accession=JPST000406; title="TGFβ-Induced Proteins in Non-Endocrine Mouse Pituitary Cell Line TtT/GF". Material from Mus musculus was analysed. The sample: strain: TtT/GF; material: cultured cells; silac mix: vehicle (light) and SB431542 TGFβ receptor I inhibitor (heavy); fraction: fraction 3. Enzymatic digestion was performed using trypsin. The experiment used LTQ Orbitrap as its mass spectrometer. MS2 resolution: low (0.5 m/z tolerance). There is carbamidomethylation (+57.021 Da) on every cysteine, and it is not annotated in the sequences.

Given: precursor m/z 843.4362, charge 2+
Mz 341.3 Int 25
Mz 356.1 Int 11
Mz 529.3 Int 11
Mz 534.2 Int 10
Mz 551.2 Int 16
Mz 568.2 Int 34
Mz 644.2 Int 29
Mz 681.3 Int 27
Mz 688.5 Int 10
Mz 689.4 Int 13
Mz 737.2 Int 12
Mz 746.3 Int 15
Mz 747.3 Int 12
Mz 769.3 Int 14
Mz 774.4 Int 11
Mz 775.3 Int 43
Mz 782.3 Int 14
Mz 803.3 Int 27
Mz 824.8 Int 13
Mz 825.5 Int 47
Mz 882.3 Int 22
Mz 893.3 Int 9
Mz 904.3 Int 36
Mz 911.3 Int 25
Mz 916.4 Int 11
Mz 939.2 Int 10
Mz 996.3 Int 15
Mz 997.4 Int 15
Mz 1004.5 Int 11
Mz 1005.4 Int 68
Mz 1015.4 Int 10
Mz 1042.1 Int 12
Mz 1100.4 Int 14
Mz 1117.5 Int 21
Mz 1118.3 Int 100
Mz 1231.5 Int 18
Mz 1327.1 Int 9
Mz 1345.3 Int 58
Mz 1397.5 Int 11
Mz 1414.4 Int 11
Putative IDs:
1) VINQILTEMDGMSTK(+6.02) 0.99
Mods: a heavy SILAC label on K15
Elemental formula: C64[13C]6H122N18O25S2
Monoisotopic mass: 1684.8471 Da
Intensity explained: 63%
Protein: Transitional endoplasmic reticulum ATPase (Vcp, Q01853)
Location: 600-614
Stretches of unproven order: V1-I2, N3-Q4, G11-M12, S13-K15
Assigned peaks: y10 (1118.3); y9 (1005.4); b12 (1345.3); y7 (775.3); y8 (904.3); b5 (568.2); y6 (644.2); b6 (681.3); b8 (911.3); y3 (341.3); y11 (1231.5); b5-NH3 (551.2); y10-H2O (1100.4); b7 (782.3); y13^2 (737.2); b13-H2O (1414.4); y5 (529.3); b8-H2O (893.3)